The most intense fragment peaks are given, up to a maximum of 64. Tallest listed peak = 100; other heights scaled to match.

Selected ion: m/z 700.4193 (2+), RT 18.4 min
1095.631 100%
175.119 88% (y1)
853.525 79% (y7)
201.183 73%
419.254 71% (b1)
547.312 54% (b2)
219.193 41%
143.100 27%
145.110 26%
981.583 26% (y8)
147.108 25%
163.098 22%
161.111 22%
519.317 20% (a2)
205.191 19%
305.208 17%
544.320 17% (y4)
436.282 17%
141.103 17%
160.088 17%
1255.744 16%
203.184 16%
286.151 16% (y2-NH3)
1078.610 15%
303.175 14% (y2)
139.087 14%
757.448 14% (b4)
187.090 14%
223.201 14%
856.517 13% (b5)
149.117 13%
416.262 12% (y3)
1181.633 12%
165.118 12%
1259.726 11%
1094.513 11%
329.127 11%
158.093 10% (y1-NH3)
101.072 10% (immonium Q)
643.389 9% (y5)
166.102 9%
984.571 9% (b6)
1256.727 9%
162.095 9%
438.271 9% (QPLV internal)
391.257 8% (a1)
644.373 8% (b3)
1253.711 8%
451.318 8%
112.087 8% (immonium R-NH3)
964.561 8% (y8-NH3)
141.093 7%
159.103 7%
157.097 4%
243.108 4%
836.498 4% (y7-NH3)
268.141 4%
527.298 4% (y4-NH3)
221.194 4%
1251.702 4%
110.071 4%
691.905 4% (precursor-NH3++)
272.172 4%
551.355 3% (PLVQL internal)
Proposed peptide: [iTRAQ8plex]-NQPLVQLQR - 99%
Modifications: an iTRAQ 8-plex tag on the N-terminus; Share of listed intensity explained: 44%; Backbone bonds with an ion: 8 of 8; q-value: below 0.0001; From protein: Family with sequence similarity 171 member A2b (A0A3Q1GQ25); Location: 143-151; Order not fixed by the main ion series: none

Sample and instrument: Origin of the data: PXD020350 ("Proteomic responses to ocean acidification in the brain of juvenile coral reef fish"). The sample comes from Acanthochromis polyacanthus. Sample details: material: whole brain; time: juvenile, 5 weeks old; extract: protein, tryptic peptides, SCX fractionated; mixed channels: control and elevated CO2 (short-term, long-term, inter-generational) for sensitive and tolerant parental phenotypes. Protein digestion was performed with trypsin. Instrument of acquisition: Q Exactive HF.